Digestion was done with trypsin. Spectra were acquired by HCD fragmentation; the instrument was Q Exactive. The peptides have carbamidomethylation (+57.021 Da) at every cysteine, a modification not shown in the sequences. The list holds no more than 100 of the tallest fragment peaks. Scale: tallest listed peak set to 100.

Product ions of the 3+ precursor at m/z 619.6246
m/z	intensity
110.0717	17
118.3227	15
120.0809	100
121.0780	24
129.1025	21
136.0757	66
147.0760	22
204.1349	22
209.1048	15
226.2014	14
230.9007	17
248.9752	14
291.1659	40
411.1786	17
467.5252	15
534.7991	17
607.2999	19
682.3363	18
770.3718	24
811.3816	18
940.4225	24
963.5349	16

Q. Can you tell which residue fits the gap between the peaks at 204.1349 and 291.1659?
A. With a residue mass of 87.0320, serine (S) matches the gap of 87.0310.

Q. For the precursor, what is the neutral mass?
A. The m/z less the proton mass (1.00728), all multiplied by 3, is 1855.852 Da.

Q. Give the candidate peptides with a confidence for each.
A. AMHAPVYFEEYEVSGK - near certain, 99%

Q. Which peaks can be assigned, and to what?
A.
110.0717  H immonium
120.0809  F immonium
129.1025  y1-H2O
136.0757  Y immonium
204.1349  y2
209.1048  int HA
291.1659  y3
411.1786  b4
607.2999  b6
682.3363  y6
770.3718  b7
811.3816  y7
940.4225  y8

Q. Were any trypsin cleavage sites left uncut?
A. None.